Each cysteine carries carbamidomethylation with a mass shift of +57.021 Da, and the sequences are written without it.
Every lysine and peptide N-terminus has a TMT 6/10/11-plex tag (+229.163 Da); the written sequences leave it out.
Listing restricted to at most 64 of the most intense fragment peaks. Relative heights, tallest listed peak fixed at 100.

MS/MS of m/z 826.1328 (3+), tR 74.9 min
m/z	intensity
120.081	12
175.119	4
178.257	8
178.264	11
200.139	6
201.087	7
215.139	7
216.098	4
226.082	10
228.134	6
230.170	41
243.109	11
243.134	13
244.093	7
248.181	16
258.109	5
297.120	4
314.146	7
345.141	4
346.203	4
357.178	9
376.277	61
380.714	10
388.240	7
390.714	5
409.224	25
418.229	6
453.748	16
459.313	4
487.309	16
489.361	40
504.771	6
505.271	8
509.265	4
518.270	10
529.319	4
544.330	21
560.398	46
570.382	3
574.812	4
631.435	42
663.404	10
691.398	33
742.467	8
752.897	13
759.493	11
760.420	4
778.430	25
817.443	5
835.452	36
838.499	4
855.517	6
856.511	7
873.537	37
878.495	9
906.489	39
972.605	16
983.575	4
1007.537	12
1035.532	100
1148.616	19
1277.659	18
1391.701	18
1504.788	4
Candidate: GTVGFSGAELENLVNQAALK
Match probability: 99%
Modifications: only the fixed ones
Backbone bonds with an ion: 18 of 19
Observed mass: 2475.377 Da
Order taken from the database: G1-T2
Identified fragments:
- b_9, 1035.532
- y_1, 376.277
- y_3, 560.398
- y_4, 631.435
- cleaved tag, 230.170
- y_2, 489.361
- b_8, 906.489
- y_6, 873.537
- b_7, 835.452
- b_5, 691.398
- b_6, 778.430
- b_4, 544.330
- b_10, 1148.616
- b_11, 1277.659
- b_12, 1391.701
- y_7, 972.605
- b_3, 487.309
- int. EL, 243.134
- a_9, 1007.537
- imm(F), 120.081
- y_5, 759.493
- int. NQ, 243.109
- a_5, 663.404
- int. EN-H2O, 226.082
- a_8, 878.495
- int. LEN, 357.178
- y_5-NH3, 742.467
- b_2, 388.240
- y_6-NH3, 856.511
- int. EN, 244.093
- int. NQA, 314.146
- int. EL-CO, 215.139
- int. AE, 201.087
- int. NL-CO, 200.139
- int. NL, 228.134
- int. GAE, 258.109
- b_7-H2O, 817.443
- int. SGAE, 345.141
- a_3, 459.313
- b_13, 1504.788
- int. SGA, 216.098
- b_6-H2O, 760.420

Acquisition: Sample source (organism): Cricetulus griseus. RIPA lysis, DTT/iodoacetamide, SP3 cleanup, on-bead trypsin digestion, TMT10plex labelling, pooling, basic reversed-phase fractionation into 24 fractions; nanoLC C18 90 min gradient, Orbitrap Fusion Lumos, data-dependent top-15 HCD MS2. Recorded for this sample: tmt channels: CHO-K1-IgG cells, CHL-YN-IgG cells, lung tissue (triplicates); fraction: 12. The peptides result from digestion with trypsin. Recorded with HCD fragmentation (instrument: Orbitrap Fusion Lumos).